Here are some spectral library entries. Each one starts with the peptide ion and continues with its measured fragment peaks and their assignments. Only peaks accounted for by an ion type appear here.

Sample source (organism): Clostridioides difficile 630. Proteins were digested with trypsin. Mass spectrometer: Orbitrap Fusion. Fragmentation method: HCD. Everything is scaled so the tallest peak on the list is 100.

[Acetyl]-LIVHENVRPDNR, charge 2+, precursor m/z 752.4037
157.108 2 = y1-18
175.118 11 = y1
209.140 2 = int. VH-28
237.135 2 = int. VH
241.191 18 = a2
251.175 4 = b2-18
267.109 4 = int. HE
269.185 15 = b2
272.135 13 = y2-17
289.162 100 = y2
368.255 2 = b3
435.735 3 = y7(2+)
483.229 2 = y4-18
501.241 13 = y4
505.312 5 = b4
560.267 8 = y9-17(2+)
568.782 6 = y9(2+)
609.808 4 = y10-17(2+)
618.318 8 = y10(2+)
634.357 6 = b5
640.315 2 = y5-17
674.859 3 = y11(2+)
730.395 3 = b6-18
743.401 18 = prec-18(2+)
743.897 36 = prec-17(2+)
748.399 3 = b6
847.466 3 = b7
853.426 6 = y7-17
870.448 4 = y7
982.468 7 = y8-17
986.536 3 = b8-17
1003.568 5 = b8
1119.533 6 = y9-17
1136.556 3 = y9
1137.568 4 = y9+i
1198.620 4 = b10-17
1215.649 61 = b10
1218.601 6 = y10-17
1329.695 4 = b11
Conf.: probable